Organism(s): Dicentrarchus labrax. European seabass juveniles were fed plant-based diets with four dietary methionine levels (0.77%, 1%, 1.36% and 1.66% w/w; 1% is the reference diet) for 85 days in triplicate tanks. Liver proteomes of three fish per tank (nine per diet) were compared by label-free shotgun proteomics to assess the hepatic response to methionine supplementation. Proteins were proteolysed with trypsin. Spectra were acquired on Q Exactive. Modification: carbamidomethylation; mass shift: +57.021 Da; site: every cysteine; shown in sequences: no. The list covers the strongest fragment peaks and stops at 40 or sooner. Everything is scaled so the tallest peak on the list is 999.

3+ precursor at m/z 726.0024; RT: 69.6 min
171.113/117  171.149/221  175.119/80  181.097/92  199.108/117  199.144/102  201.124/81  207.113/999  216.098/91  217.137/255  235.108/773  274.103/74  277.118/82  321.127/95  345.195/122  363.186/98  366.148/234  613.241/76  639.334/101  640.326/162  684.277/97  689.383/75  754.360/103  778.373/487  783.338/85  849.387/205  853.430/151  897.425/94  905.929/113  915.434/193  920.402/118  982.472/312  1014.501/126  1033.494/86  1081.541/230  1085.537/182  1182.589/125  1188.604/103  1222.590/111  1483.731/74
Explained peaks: 778.37 y6, 915.43 y7 +H, 1014.50 y8 +V, 1085.54 y9 +A, 1222.59 y10 +H, 849.39 y15^2, 905.93 y16^2 +I, 235.11 b2 +SF, 366.15 b3 +M, 897.43 y7-H2O, 207.11 a2, 171.11 internal AV, 201.12 internal IS, 274.10 internal SAD
Peptide: SFMISADMAHAVHPNYQEK
Reliability: high
Calculated mass: 2174.9877 Da
Mass error: -1.1 ppm
Share of listed intensity explained: 54%
Backbone bonds with an ion: 8 of 18
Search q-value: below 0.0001
Protein: Aspartyl aminopeptidase (dnpep, A0A8C4I9X2)
Location: 370-388
Residues the ladder does not order: S1-F2, S5-A9, P14-K19
Another precursor seems to contribute: GNPTVEVDLYTDK (2+, m/z 725.86): 363.19 y3, 639.33 y5, 754.36 y6, 853.43 y7, 982.47 y8, 1081.54 y9, 1182.59 y10